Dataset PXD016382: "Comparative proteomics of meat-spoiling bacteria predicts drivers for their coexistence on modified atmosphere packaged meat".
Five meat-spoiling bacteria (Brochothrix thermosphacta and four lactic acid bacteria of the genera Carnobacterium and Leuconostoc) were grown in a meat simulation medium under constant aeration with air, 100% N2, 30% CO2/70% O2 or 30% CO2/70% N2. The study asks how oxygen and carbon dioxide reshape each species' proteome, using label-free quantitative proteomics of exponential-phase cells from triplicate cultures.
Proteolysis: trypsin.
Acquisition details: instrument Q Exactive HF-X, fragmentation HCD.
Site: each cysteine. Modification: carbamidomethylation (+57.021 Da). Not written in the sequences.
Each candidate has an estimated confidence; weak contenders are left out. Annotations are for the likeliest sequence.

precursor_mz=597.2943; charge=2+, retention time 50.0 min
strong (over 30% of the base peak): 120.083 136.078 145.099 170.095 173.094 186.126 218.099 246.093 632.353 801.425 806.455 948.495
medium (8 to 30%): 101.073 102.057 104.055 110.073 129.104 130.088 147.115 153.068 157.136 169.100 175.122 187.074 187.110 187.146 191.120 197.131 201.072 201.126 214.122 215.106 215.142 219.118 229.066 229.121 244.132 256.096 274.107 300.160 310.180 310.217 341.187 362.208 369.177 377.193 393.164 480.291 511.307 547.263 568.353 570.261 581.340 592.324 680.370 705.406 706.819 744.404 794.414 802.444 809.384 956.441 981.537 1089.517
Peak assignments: y1 +K (147.12) | y2 +Y (310.18) | y4 +GL (480.29) | y5 +T (581.34) | y6 +Y (744.40) | y7 +G (801.43) | y8 +F (948.50) | b2 +NM (246.09) | b3 +F (393.16) | y1-H2O (129.10) | y1-NH3 (130.09) | b2-NH3 (229.07) | a2 (218.10) | immonium M (104.06) | immonium F (120.08) | immonium Y (136.08)
Putative peptide: NMFGYTGLYK (99%)
Mods: none | Chemical formula: C56H80N12O15S | Theoretical neutral mass: 1192.5587 Da | Precursor error: +12.9 ppm | Share of listed intensity explained: 37% | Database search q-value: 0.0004 | Neutral mass: 1192.574 Da | Order taken from the database: N1-M2, G7-L8